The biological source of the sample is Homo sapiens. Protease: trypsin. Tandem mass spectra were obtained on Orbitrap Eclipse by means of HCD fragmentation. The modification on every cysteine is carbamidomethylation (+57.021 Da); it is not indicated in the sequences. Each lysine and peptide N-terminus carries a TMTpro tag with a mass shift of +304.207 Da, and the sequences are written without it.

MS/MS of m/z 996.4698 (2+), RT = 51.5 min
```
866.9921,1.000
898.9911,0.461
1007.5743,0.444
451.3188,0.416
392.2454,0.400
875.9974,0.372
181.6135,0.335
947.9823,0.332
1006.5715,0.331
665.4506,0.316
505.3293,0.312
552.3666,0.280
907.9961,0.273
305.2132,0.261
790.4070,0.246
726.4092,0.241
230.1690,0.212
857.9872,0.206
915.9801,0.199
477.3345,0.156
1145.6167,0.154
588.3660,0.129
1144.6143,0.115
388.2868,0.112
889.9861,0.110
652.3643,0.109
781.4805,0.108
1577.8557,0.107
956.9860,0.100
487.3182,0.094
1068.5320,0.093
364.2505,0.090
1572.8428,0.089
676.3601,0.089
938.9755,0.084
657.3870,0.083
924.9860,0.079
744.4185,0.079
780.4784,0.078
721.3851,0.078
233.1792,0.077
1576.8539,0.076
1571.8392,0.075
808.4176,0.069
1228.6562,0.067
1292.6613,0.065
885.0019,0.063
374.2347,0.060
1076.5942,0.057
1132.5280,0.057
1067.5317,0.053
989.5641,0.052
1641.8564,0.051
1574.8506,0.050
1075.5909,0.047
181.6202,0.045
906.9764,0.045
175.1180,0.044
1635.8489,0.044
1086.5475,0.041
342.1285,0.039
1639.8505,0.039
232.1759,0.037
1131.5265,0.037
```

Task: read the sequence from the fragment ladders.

The 2+ precursor at m/z 996.4698 corresponds to a neutral mass of 1990.925 Da.

y-ion series, C-terminus onward, starting at 19.018 (water plus a proton):
y1 451.3188: +432.3010 = K(+304.21)
y2 552.3666: +101.0478 = T
y3 665.4506: +113.0840 = L/I
y4 780.4784: +115.0278 = D
y6 1006.5715: +226.0931 = possibly E + P
Gap from the last y ion to MH+: 985.36 = an unresolved gap

b fragments, read from the N-terminus, starting with one proton (1.007):
b1 392.2454: +391.2381 = S with the terminal +304.21
b2 505.3293: +113.0839 = L/I
b3 652.3643: +147.0350 = M(+15.99)

The complement of y 1006.5715 lies 334.00 from b 652.3643: an unresolved gap

So far the sequence reads SLM[Oxidation][334.00][226.0931]DLTK, with masses in place of the unread parts. Leu and Ile weigh the same, so both are written L.

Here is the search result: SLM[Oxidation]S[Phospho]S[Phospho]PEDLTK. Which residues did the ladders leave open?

The gap of 334.00 is S[Phospho]S[Phospho], calculated 333.997.
The gap of 226.0931 is PE, calculated 226.095.
Calculated mass 1990.922 Da; observed 1990.925 Da.

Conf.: 0.99
Identified fragments:
mz,ion
451.3188,y1
552.3666,y2
665.4506,y3
780.4784,y4
1006.5715,y6
392.2454,b1
505.3293,b2
652.3643,b3
1075.5909,y7-98
487.3182,b2-18
588.3660,b3-64
721.3851,b4-98
364.2505,a1
477.3345,a2
342.1285,internal PED
305.2132,intact tag
1076.5942,y7-98 isotope